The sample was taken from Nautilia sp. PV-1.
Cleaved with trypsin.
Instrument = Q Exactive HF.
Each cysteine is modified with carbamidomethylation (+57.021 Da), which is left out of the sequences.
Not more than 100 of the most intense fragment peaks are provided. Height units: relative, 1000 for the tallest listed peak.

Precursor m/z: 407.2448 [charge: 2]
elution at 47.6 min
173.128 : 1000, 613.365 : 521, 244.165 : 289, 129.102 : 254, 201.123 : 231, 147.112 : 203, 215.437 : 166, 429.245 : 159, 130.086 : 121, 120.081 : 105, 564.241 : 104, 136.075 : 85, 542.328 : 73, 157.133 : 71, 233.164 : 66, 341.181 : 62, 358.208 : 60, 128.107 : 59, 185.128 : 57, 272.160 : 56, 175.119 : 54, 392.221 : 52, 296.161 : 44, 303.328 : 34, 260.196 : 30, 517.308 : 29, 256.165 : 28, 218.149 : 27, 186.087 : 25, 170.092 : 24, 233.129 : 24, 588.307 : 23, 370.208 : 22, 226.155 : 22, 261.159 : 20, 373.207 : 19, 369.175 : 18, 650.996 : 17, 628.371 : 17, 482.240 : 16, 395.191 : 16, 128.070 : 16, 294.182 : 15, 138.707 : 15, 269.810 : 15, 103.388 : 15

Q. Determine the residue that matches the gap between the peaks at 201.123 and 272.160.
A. Observed difference: 71.037. Matching residue: alanine (A). Residue mass: 71.037.

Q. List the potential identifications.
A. SIAIANPK (99%)

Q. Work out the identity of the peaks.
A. 147.112 = y(1), 244.165 = y(2), 358.208 = y(3), 429.245 = y(4), 542.328 = y(5), 613.365 = y(6), 201.123 = b(2), 272.160 = b(3), 129.102 = y(1)-H2O, 130.086 = y(1)-NH3, 226.155 = y(2)-H2O, 341.181 = y(3)-NH3, 173.128 = a(2), 157.133 = int IA-CO, 185.128 = int IA, 186.087 = int AN, 256.165 = int AIA, 370.208 = int AIAN

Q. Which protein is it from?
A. Molybdate ABC transporter, periplasmic molybdate-binding protein (modA, B9L7K9, Nautilia profundicola), residues 121 to 128.

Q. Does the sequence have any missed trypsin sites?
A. No missed sites.

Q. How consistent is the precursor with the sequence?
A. The calculated value is m/z 407.2451, and the resulting error is -0.7 ppm.